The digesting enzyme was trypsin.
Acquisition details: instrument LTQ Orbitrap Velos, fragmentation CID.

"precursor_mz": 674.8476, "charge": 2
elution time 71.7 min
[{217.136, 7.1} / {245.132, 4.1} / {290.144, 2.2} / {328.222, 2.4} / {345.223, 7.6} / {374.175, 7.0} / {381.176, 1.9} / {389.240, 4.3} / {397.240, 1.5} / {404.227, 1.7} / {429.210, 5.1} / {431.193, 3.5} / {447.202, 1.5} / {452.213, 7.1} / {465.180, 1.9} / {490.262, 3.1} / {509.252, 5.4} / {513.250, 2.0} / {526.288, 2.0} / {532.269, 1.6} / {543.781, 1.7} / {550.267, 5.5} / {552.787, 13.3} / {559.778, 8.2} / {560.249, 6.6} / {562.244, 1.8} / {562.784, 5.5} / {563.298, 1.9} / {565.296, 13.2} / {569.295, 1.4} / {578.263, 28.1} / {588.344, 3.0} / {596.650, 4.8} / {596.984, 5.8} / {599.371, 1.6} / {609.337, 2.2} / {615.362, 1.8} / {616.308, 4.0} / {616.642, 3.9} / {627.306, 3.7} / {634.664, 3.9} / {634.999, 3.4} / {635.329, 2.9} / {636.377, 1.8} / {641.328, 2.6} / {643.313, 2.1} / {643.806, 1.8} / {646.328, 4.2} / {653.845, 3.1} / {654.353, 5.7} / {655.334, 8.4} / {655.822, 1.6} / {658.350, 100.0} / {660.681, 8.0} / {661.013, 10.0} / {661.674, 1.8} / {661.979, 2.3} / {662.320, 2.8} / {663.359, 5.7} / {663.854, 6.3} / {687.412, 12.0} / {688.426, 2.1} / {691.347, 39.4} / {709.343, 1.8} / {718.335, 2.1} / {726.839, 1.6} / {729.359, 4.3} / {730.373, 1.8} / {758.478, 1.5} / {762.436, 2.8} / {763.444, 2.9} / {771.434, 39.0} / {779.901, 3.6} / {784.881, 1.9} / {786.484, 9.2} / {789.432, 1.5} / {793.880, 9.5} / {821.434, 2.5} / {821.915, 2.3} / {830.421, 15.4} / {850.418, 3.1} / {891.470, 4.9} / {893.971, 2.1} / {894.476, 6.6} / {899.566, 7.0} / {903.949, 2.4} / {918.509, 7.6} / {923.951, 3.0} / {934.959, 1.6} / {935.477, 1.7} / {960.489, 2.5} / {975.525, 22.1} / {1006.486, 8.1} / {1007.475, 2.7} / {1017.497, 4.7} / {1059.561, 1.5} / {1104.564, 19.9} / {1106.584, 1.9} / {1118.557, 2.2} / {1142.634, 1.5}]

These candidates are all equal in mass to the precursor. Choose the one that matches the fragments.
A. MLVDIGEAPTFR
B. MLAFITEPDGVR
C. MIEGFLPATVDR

MIEGFLPATVDR, option C. Matched b and y ion counts: 4 for A, 4 for B and 16 for C.

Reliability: 99%
Fragment ions: 217.136 -> a2 | 245.132 -> b2 | 290.144 -> y2 | 374.175 -> b3 | 431.193 -> b4 | 490.262 -> y4 | 543.781 -> y10-H2O 2+ | 550.267 -> a5 | 552.787 -> y10 2+ | 560.249 -> b5-H2O | 578.263 -> b5 | 609.337 -> y11 2+ | 641.328 -> y6-NH3 | 658.350 -> y6 | 691.347 -> b6 | 771.434 -> y7 | 918.509 -> y8 | 960.489 -> b9 | 975.525 -> y9 | 1059.561 -> b10 | 1104.564 -> y10